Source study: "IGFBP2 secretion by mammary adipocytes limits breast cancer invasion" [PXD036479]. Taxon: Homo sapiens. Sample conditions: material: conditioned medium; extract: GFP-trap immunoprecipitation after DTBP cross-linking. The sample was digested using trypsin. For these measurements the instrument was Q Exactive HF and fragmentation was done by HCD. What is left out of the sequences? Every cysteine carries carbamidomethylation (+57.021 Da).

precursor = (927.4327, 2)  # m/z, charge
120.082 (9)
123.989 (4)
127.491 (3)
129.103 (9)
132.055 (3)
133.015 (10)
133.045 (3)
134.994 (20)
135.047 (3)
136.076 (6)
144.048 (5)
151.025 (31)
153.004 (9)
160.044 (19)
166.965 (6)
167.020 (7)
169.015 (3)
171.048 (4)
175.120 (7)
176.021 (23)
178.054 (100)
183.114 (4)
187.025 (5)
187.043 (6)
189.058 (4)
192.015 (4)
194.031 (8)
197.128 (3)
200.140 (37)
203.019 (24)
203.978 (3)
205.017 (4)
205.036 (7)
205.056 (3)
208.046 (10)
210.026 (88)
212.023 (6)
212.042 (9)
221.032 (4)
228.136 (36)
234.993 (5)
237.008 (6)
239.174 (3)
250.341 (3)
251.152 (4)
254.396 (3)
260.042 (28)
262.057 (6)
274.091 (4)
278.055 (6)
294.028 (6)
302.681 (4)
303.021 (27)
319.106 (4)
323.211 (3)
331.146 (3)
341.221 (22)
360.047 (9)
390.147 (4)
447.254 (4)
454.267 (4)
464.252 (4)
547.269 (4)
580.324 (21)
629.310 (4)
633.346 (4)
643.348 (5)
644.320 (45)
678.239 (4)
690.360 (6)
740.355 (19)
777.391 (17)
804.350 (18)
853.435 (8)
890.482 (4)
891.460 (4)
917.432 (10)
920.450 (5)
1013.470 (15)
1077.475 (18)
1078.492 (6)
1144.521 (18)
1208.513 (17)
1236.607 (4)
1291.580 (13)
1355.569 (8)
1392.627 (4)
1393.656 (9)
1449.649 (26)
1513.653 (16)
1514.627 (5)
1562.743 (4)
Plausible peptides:
  NLIGTFMCICPPGM[+15.9949]AR - 98%
Monoisotopic mass: 1852.8456 Da | Explained intensity: 36% | Cleavages seen: 10 of 15 | Protein: Fibrillin-2 (FBN2, P35556) | Protein positions: 2314-2329 | Neutral mass: 1852.851 Da
Explained peaks: 120.082 = imm(F), 133.045 = imm(C(cam)), 175.120 = y1, 200.140 = a2, 228.136 = b2, 323.211 = b3-H2O, 341.221 = b3, 547.269 = y5, 580.324 = y6-CH4SO, 644.320 = y6, 740.355 = y7-CH4SO, 777.391 = b7, 804.350 = y7, 853.435 = y8-CH4SO, 917.432 = y8, 1013.470 = y9-CH4SO, 1077.475 = y9, 1208.513 = y10, 1291.580 = y11-CH4SO, 1355.569 = y11, 1392.627 = y12-CH4SO, 1449.649 = y13-CH4SO, 1513.653 = y13, 1562.743 = y14-CH4SO